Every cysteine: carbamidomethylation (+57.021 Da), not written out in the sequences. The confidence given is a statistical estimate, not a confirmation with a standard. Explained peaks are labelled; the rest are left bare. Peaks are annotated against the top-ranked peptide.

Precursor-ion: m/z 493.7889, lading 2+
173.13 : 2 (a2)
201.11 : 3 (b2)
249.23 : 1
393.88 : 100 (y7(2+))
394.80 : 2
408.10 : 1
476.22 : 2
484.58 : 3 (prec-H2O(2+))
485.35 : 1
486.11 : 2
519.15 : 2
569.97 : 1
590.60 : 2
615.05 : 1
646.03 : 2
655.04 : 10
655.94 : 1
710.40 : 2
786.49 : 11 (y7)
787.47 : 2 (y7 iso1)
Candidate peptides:
  SLPGLIQMK (medium, 80%)
Measured neutral mass: 985.563 Da

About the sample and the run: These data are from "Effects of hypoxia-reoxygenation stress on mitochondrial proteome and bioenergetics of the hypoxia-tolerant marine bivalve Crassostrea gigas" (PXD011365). Species: Magallana gigas. Digestion was done with trypsin. Spectra were acquired by CID fragmentation. The fragment scans are low resolution (about ±0.5 m/z).